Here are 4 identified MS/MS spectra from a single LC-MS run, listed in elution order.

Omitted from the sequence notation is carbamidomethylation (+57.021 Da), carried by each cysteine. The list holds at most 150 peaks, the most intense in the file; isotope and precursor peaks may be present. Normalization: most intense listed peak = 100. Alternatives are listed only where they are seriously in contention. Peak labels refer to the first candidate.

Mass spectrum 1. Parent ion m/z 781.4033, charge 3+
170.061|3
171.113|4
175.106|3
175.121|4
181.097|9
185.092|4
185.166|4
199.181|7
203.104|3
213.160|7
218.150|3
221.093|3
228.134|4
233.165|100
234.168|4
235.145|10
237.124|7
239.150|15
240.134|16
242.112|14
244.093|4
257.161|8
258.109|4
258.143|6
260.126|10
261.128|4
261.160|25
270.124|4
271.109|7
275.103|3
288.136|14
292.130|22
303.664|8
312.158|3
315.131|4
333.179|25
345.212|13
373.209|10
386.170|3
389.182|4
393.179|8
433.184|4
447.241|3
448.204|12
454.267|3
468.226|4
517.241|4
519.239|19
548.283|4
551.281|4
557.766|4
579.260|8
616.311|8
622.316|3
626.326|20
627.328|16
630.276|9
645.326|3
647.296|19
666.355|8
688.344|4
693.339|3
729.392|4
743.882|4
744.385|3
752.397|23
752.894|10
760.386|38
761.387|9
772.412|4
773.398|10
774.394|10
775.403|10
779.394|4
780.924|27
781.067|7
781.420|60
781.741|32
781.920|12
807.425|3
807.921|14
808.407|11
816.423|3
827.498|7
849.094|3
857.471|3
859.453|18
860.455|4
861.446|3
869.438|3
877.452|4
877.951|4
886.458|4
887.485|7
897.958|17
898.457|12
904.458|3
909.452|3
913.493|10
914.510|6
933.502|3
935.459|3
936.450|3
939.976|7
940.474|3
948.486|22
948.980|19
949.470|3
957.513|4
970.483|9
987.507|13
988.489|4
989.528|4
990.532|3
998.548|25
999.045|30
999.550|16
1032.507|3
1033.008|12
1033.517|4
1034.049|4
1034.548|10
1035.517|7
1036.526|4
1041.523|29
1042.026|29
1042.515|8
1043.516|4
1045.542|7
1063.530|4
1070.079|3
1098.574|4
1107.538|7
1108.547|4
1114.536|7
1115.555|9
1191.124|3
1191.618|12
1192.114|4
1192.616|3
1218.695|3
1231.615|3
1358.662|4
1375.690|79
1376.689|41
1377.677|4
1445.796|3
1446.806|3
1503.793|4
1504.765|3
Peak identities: 333.179: y3; 448.204: y4; 519.239: y5; 260.126: y5++; 647.296: y6; 760.386: y7; 859.453: y8; 987.507: y9; 1115.555: y10; 1375.690: y12; 688.344: y12++; 1503.793: y13; 752.397: y13++; 816.423: y14++; 897.958: y15++; 948.486: y16++; 1041.523: y17++; 261.160: b2; 447.241: b3; 548.283: b4; 258.143: y2-H2O; 630.276: y6-NH3; 970.483: y9-NH3; 1358.662: y12-NH3; 743.882: y13-NH3++; 807.425: y14-H2O++; 807.921: y14-NH3++; 939.976: y16-NH3++; 1032.507: y17-H2O++; 1033.008: y17-NH3++; 693.339: b5-H2O; 233.165: a2; 775.403: precursor-H2O+++; 185.166: int VL-CO; 213.160: int VL; 228.134: int QV; 244.093: int ADG; 257.161: int QK; 270.124: int WT-H2O; 288.136: int WT; 292.130: int YQ; 315.131: int QAD; 389.182: int PYQ; 393.179: int TYQ; 517.241: int PYQQ; 579.260: int WTYQ; 616.311: int PYQQV; 729.392: int PYQQVL; 234.168: a2 iso1; 744.385: y13-NH3++ iso1; 752.894: y13++ iso1; 761.387: y7 iso1; 860.455: y8 iso1; 898.457: y15++ iso1; 940.474: y16-NH3++ iso1; 948.980: y16++ iso1; 1033.517: y17-NH3++ iso1; 1042.026: y17++ iso1; 1376.689: y12 iso1
Putative peptide: FIWTYQKPYQQVLQADGEK - 99%

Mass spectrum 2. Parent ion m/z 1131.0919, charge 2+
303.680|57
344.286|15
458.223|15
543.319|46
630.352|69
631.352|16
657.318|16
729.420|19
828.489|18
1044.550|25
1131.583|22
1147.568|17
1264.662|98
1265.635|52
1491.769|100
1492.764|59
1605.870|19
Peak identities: 543.319: y5; 630.352: y6; 729.420: y7; 828.489: y8; 1044.550: y10; 1264.662: y12; 1491.769: y14; 458.223: b5; 657.318: b7; 631.352: y6 iso1; 1492.764: y14 iso1
Putative peptide: AAVDTAQINLGYTDVVSPITGR - 90%

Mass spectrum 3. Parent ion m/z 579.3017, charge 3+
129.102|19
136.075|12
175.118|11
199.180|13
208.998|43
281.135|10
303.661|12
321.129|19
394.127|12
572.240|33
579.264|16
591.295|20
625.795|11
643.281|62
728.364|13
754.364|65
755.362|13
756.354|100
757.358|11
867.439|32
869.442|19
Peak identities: 591.295: y5; 754.364: y6; 867.439: y7; 572.240: b5; 643.281: b6; 756.354: b7; 869.442: b8; 129.102: y1-H2O; 728.364: a7; 136.075: Y immonium; 755.362: y6 iso1; 757.358: b7 iso1
Putative peptide: DRGQDALIIYDDLTK - 90%

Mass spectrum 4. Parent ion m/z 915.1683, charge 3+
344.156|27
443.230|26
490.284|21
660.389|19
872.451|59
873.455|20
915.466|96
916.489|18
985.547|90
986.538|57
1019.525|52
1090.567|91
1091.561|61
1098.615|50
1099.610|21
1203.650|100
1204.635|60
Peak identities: 490.284: y4; 660.389: y6; 1019.525: y9; 1090.567: y10; 1203.650: y11; 872.451: b8; 985.547: b9; 1098.615: b10; 344.156: int TGGQ; 873.455: b8 iso1; 1091.561: y10 iso1; 1099.610: b10 iso1
Putative peptide: KAMLEDIAILTGGQVIAEETGLTLEK - 90%

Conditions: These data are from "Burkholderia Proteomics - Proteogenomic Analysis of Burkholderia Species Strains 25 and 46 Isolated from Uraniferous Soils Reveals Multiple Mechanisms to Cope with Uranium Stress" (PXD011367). Organism of origin: Burkholderia sp. H5.7(2011). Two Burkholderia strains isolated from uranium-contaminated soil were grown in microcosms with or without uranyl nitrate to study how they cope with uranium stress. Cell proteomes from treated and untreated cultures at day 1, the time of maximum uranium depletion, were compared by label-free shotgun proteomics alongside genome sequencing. Experimental condition: strain: SRS-46; genome: SAMN08567954; material: cells; treatment: untreated (no uranium); dose: 0 µM uranium; time: 1 day; medium: 4 M medium with 0.04% yeast extract. The digestion used trypsin. Spectra from Q Exactive.